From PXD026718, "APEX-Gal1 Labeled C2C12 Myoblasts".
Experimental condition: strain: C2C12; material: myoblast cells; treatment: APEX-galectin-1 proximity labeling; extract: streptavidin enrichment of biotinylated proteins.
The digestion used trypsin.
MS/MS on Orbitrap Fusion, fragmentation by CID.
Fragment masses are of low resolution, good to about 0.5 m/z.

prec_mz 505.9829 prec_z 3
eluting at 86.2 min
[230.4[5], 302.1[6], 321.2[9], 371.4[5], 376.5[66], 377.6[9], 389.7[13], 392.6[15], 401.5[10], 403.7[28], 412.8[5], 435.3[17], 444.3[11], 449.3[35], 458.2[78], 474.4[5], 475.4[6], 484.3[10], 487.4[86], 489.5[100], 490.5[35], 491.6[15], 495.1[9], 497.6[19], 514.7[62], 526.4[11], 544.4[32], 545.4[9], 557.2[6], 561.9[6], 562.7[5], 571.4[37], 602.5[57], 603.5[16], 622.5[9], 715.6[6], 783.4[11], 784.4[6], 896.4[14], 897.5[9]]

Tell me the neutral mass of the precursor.
Computed: 1514.927 Da. Method: (m/z − 1.00728) × 3.

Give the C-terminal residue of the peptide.
The residue is lysine (K).

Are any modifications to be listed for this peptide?
Yes, namely a TMT 6/10/11-plex tag on K3, carbamidomethylation on C5 and a TMT 6/10/11-plex tag on K9.

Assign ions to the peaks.
489.5 is y2+; 458.2 is b6++; 376.5 is y1+; 514.7 is b7++; 602.5 is y3+; 490.5 is y2+ isotope; 544.4 is b3+; 603.5 is y3+ isotope; 444.3 is y7+++; 783.4 is b5-H2O+; 526.4 is b3-H2O+; 401.5 is b5++; 321.2 is b4++; 377.6 is y1+ isotope; 545.4 is b3+ isotope; 715.6 is y4+; 302.1 is y3++; 561.9 is b8-H2O++; 784.4 is b5-H2O+ isotope

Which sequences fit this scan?
EGK[TMT6plex]PC[Carbamidomethyl]IIIK[TMT6plex] (prob. 0.99)